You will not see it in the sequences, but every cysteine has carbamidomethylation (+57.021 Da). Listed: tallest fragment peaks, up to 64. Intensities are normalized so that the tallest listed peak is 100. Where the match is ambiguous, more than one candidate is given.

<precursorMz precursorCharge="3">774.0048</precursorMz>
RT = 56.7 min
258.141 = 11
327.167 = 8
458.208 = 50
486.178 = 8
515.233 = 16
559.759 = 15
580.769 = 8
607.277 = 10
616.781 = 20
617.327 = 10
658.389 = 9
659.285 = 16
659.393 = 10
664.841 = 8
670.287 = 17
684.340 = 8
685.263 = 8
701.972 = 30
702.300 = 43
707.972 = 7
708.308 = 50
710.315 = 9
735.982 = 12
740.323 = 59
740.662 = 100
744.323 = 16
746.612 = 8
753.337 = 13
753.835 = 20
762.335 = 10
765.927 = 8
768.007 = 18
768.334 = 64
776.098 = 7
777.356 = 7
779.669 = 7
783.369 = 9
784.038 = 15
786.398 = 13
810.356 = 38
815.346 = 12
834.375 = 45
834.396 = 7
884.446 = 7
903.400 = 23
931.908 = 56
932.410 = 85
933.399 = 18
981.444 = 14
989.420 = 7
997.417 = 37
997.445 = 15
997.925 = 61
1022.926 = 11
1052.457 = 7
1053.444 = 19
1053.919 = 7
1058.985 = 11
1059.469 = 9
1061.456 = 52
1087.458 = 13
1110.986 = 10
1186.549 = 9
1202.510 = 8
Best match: TPQMGWNSWNHFGCNINEK
Estimated confidence: almost certain
Other contenders: none
Mass error: -1.0 ppm | Cleavages seen: 15 of 18 | Neutral mass: 2318.993 Da | Residues the ladder does not order: S8-W9, N15-N17
Assigned peaks: {"258.141": "y2-H2O", "327.167": "b3", "458.208": "b4", "515.233": "b5", "559.759": "y9++", "616.781": "y10++", "617.327": "y5", "670.287": "b11++", "707.972": "y17+++", "740.323": "y18+++", "740.662": "y18+++ isotope", "744.323": "y12-H2O++", "753.337": "y12++", "753.835": "y12++ isotope", "768.007": "p-H2O+++", "768.334": "p-NH3+++", "777.356": "y6", "810.356": "y13++", "815.346": "b7", "834.375": "y7", "903.400": "y14++", "931.908": "y15++", "932.410": "y15++ isotope", "981.444": "y8", "997.417": "y16++", "997.925": "y16++ isotope", "1022.926": "b17++", "1052.457": "y17-H2O++", "1061.456": "y17++", "1087.458": "b18++", "1202.510": "b10"}

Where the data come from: The sample analysed here came from Adineta vaga. Experimental condition: material: whole animal soluble protein extract. Proteins were proteolysed with trypsin. Recorded on timsTOF Pro.